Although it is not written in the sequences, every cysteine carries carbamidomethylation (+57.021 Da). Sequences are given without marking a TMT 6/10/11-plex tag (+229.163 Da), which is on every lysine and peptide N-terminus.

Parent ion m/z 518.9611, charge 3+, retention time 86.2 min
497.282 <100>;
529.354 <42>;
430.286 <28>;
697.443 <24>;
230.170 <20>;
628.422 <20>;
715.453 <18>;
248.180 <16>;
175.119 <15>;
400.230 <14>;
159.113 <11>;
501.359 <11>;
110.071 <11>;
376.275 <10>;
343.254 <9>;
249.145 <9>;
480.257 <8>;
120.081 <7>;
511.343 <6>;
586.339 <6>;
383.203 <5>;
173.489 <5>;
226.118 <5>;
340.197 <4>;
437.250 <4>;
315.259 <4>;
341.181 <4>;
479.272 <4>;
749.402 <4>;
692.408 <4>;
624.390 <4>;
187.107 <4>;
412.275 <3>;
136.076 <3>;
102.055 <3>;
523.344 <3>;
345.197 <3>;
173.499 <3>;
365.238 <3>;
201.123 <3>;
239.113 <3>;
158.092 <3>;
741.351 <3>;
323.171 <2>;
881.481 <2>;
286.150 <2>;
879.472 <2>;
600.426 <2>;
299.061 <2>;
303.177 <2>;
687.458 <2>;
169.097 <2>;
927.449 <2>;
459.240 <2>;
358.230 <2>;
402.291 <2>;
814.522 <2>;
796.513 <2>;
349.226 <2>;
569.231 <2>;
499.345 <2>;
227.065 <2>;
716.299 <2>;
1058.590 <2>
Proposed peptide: LSVVSVEDPPQR, 0.99
Mods: only the fixed ones; Mass error: -0.1 ppm; Bonds covered: 10 of 11; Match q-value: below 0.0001
Fragment ions: y1 at 175.119; y2 at 303.177; y3 at 400.230; y4 at 497.282; y4^2 at 249.145; y6 at 741.351; y8 at 927.449; b1 at 343.254; b2 at 430.286; b3 at 529.354; b4 at 628.422; b5 at 715.453; b6 at 814.522; b8 at 1058.590; y1-NH3 at 158.092; y2-NH3 at 286.150; y3-NH3 at 383.203; y4-H2O at 479.272; y4-NH3 at 480.257; b2-H2O at 412.275; b3-H2O at 511.343; b5-H2O at 697.443; b6-H2O at 796.513; a1 at 315.259; a2 at 402.291; a3 at 501.359; a4 at 600.426; a5 at 687.458; SV-CO internal at 159.113; SV-H2O internal at 169.097; SV internal at 187.107; PQ internal at 226.118; PPQ internal at 323.171; E immonium at 102.055; cleaved tag at 230.170

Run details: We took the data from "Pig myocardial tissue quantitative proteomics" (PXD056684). In terms of species, the sample is from Sus scrofa domesticus. Digestion: trypsin. Instrument used: Orbitrap Fusion. Fragmentation used: HCD.